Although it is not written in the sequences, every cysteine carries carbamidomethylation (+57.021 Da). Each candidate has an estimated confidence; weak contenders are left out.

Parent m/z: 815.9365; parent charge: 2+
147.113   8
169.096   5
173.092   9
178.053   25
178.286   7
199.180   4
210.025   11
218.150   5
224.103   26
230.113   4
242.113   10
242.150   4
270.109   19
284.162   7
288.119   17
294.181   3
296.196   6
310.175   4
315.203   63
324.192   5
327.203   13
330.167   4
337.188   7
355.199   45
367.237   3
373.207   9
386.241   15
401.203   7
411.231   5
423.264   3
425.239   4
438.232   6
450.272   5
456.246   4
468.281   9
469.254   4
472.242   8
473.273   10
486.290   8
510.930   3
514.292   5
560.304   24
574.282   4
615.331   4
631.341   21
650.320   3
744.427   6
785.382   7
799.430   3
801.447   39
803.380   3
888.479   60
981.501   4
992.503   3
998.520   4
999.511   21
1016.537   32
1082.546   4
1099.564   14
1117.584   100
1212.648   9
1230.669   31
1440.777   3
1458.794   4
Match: ATS[Formyl]LLTQSGLASSAPAK
Confidence in the match: probable
Modifications: formylation on S3
Calculated monoisotopic mass: 1629.8574 Da
Cleavages seen: 15 of 16
Taxon: Mus musculus
Precursor neutral mass: 1629.858 Da
Order not fixed by the main ion series: A1-T2
Fragment ions:
ion	m/z
y1	147.113
y2	218.150
y3	315.203
y4	386.241
y5	473.273
y6	560.304
y7	631.341
y8	744.427
y9	801.447
y10	888.479
y11	1016.537
y12	1117.584
y13	1230.669
y15	1458.794
b2	173.092
b3	288.119
b4	401.203
b5	514.292
b6	615.331
y5-NH3	456.246
y11-H2O	998.520
y11-NH3	999.511
y15-H2O	1440.777
b3-H2O	270.109
a4	373.207
a5	486.290
internal-AP	169.096
internal-TQ	230.113
internal-GLA	242.150
internal-TS[Formyl]L	330.167

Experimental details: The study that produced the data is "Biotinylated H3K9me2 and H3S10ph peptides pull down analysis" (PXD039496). The sample originates from Mus musculus. Experimental condition: strain: EGFP-SSC cell line; material: spermatogonial stem cell lysate; treatment: H3K9me2 peptide bait; time: 48 h differentiation co-culture; extract: biotin-streptavidin peptide pull-down, on-bead digest. Proteins were cut into peptides with trypsin. Spectra from Orbitrap Fusion Lumos. Fragment m/z values are singly charged equivalents where a charge could be assigned, and as recorded otherwise.